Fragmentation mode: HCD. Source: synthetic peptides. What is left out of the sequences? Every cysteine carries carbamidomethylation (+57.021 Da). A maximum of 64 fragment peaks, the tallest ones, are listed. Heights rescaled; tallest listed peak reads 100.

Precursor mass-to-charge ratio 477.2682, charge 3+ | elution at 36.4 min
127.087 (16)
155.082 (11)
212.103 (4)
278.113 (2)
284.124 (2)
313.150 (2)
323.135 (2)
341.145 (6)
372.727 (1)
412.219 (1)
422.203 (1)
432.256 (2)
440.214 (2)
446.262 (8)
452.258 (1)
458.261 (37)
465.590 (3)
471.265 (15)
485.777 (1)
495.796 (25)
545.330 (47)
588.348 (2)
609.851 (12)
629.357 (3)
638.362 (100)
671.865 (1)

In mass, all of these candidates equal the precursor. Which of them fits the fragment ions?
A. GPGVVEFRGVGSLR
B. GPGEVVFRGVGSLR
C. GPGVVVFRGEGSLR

Answer B: GPGEVVFRGVGSLR. Matched ions (b and y): 8 for A, 12 for B and 5 for C.

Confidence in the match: confident, 99%
Peak assignments: 638.362 = y_12++; 545.330 = y_10++; 458.261 = y_13+++; 495.796 = y_9++; 127.087 = a_2+; 471.265 = p-H2O+++; 609.851 = y_11++; 155.082 = b_2+; 446.262 = y_8++; 341.145 = b_4+; 212.103 = b_3+; 629.357 = y_12-H2O++; 313.150 = a_4+; 432.256 = y_4+; 440.214 = b_5+; 323.135 = b_4-H2O+; 588.348 = y_6+; 284.124 = int PGE; 372.727 = y_7++; 412.219 = a_5+; 422.203 = b_5-H2O+